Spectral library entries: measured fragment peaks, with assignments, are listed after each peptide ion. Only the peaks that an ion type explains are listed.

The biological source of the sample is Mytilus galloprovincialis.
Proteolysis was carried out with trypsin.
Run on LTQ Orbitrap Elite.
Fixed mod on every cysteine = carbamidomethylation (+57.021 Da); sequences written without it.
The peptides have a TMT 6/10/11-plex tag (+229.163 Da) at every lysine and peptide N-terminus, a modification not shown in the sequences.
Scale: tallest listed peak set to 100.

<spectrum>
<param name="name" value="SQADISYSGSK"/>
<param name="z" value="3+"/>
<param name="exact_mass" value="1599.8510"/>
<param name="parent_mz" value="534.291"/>
<moz>857.455 839.442 831.438 813.429 803.444 770.426 752.413 744.407 716.412 631.324 614.298 607.361 589.350 520.329 516.297 502.318 499.271 488.304 463.309 427.250 417.266 376.276 317.202 289.208 251.663 251.102 230.170 223.107 201.123 187.071 183.113 136.075</moz>
<rel>3.9 1.8 9.0 14.8 4.0 3.7 1.9 11.1 3.5 100.0 1.4 36.4 8.1 19.3 14.2 7.2 3.4 4.1 3.3 1.4 4.0 5.6 5.9 1.5 1.9 2.2 18.6 14.1 3.0 2.3 1.3 53.5</rel>
<annotation>"y(6)" "y(6)-H2O" "b(6)" "b(6)-H2O" "a(6)" "y(5)" "y(5)-H2O" "b(5)" "a(5)" "b(4)" "b(4)-NH3" "y(4)" "y(4)-H2O" "y(3)" "b(3)" "y(3)-H2O" "b(3)-NH3" "a(3)" "y(2)" "b(2)-H2O" "a(2)" "y(1)" "b(1)" "a(1)" "y(3)-H2O(2+)" "internal SY" "tag ion" "internal SY-CO" "internal IS" "internal AD" "internal IS-H2O" "immonium Y"</annotation>
</spectrum>
Probability correct: 99%

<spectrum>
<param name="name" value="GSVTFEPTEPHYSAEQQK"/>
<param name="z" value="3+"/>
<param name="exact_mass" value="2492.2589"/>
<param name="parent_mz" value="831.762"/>
<moz>1316.667 1219.621 1177.592 1159.572 1149.594 1082.565 1065.549 1048.549 1030.534 919.504 850.450 822.455 761.432 721.407 693.415 615.367 574.340 556.330 546.345 504.334 473.292 376.275 374.224 346.229 328.151 310.141 301.130 287.192 273.135 249.124 235.119 230.170 207.124 199.108 181.097 171.113 136.076 120.081 110.071 102.055</moz>
<rel>4.9 8.0 27.1 4.6 7.0 35.2 4.3 9.4 4.4 38.3 100.0 21.1 10.5 42.2 15.1 7.9 45.9 7.5 5.1 12.8 25.4 19.3 11.1 5.6 4.8 6.9 5.8 5.1 9.0 4.2 39.1 52.4 26.3 8.5 10.2 4.6 5.3 17.6 16.8 11.1</rel>
<annotation>"y(9)" "y(8)" "b(9)" "b(9)-H2O" "a(9)" "y(7)" "y(7)-NH3" "b(8)" "b(8)-H2O" "y(6)" "b(6)" "a(6)" "y(4)" "b(5)" "a(5)" "y(3)-NH3" "b(4)" "b(4)-H2O" "a(4)" "y(2)" "b(3)" "y(1)" "b(2)" "a(2)" "internal EPT" "internal EPT-H2O" "internal HY" "b(1)" "internal HY-CO" "internal TF" "internal PH" "tag ion" "internal PH-CO" "internal PT" "internal PT-H2O" "internal PT-CO" "immonium Y" "immonium F" "immonium H" "immonium E"</annotation>
</spectrum>
Probability correct: 99%

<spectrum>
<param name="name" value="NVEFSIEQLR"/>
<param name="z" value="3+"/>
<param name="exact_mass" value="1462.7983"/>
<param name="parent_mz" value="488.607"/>
<moz>892.486 806.424 788.414 778.424 745.422 719.390 691.397 658.389 572.324 545.304 544.330 527.293 443.281 416.262 415.286 399.236 371.193 344.213 316.219 288.204 271.177 258.108 243.134 240.098 235.108 230.170 215.138 207.113 201.123 175.119 173.128 158.092 120.081 102.055 101.071</moz>
<rel>13.5 13.4 11.2 5.5 34.3 20.1 8.2 29.0 100.0 67.2 25.0 7.4 76.7 26.4 44.8 6.0 5.7 91.6 10.6 10.8 14.4 12.4 5.7 9.2 4.4 19.2 4.3 4.0 7.8 26.0 23.4 14.8 87.6 26.0 3.4</rel>
<annotation>"y(7)" "b(5)" "b(5)-H2O" "a(5)" "y(6)" "b(4)" "a(4)" "y(5)" "b(3)" "y(4)" "a(3)" "y(4)-H2O" "b(2)" "y(3)" "a(2)" "y(3)-NH3" "internal IEQ" "b(1)" "a(1)" "y(2)" "y(2)-NH3" "internal EQ" "internal IE" "internal EQ-H2O" "internal FS" "tag ion" "internal IE-CO" "internal FS-CO" "internal SI" "y(1)" "internal SI-CO" "y(1)-NH3" "immonium F" "immonium E" "immonium Q"</annotation>
</spectrum>
Probability correct: 99%

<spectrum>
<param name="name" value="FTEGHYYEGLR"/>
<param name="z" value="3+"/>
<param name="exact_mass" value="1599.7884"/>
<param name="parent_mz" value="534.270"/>
<moz>800.393 664.350 646.338 637.329 636.355 620.299 607.329 589.318 579.334 478.286 474.266 460.276 457.238 456.256 450.291 401.208 377.238 350.134 349.244 345.224 328.197 327.134 301.129 299.139 293.113 273.135 271.176 265.118 230.170 195.088 187.071 175.119 171.113 167.093 158.092 143.118 136.076 120.081 110.071 102.053</moz>
<rel>29.5 65.2 2.1 28.8 5.0 2.2 33.9 1.6 14.1 16.7 10.3 3.1 2.1 2.0 3.5 2.3 15.8 8.9 5.9 14.6 6.1 3.9 1.6 10.8 4.0 3.0 4.4 3.3 21.7 3.6 2.0 20.2 2.3 6.8 8.4 4.7 36.9 7.2 100.0 4.6</rel>
<annotation>"y(6)" "b(4)" "b(4)-H2O" "y(5)" "a(4)" "y(5)-NH3" "b(3)" "b(3)-H2O" "a(3)" "b(2)" "y(4)" "b(2)-H2O" "y(4)-NH3" "y(4)-H2O" "a(2)" "b(5)(2+)" "b(1)" "internal YEG" "a(1)" "y(3)" "y(3)-NH3" "internal YY" "internal HY" "internal YY-CO" "internal YE" "internal HY-CO" "y(2)-NH3" "internal YE-CO" "tag ion" "internal GH" "internal EG" "y(1)" "internal GL" "internal GH-CO" "y(1)-NH3" "internal GL-CO" "immonium Y" "immonium F" "immonium H" "immonium E"</annotation>
</spectrum>
Probability correct: 99%